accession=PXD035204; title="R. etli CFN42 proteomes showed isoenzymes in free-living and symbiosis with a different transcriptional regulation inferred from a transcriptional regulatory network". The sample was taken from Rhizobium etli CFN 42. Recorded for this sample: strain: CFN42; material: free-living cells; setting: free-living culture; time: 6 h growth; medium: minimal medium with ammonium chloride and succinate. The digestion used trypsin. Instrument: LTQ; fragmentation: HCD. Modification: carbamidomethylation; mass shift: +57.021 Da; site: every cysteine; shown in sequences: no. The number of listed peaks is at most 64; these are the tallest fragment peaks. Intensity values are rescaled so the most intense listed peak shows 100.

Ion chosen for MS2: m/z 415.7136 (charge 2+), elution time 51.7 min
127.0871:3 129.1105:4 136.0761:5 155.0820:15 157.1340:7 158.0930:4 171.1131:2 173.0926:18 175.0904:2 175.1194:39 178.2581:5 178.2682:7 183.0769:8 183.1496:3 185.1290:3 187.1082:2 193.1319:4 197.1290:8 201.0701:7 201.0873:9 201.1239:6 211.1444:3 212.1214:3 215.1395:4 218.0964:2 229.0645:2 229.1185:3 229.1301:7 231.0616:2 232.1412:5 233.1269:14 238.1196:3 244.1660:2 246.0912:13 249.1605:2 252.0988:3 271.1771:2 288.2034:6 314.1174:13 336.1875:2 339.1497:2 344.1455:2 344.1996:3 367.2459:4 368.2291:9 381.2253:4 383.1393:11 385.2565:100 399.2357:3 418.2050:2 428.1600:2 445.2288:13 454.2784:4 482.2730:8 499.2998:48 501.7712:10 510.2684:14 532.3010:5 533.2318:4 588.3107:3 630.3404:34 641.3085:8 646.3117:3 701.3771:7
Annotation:
| m/z | ion |
|---|---|
| 385.2565 | y3 |
| 499.2998 | y4 |
| 175.1194 | y1 |
| 630.3404 | y5 |
| 173.0926 | a2 |
| 246.0912 | MN internal |
| 314.1174 | b3-H2O |
| 368.2291 | y3-NH3 |
| 201.0873 | b2 |
| 183.0769 | b2-H2O |
| 482.2730 | y4-NH3 |
| 701.3771 | y6 |
| 288.2034 | y2 |
| 158.0930 | y1-NH3 |
| 367.2459 | y3-H2O |
| 211.1444 | PL internal |
| 183.1496 | PL-CO internal |
| 428.1600 | b4-H2O |
| 218.0964 | MN-CO internal |
| 271.1771 | y2-NH3 |
Likeliest peptide: EAMNPLR
Assignment confidence: 0.99
Molecular formula: C34H59N11O11S
Calculated monoisotopic mass: 829.4116 Da
Matched intensity: 60%
Backbone bonds with an ion: 6 of 6
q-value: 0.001
Protein match: Sec-independent protein translocase protein TatB (tatB, Q2K969)
Position in protein: 80-86
Taxon: Rhizobium etli
Observed mass: 829.413 Da
Order not fixed by the main ion series: none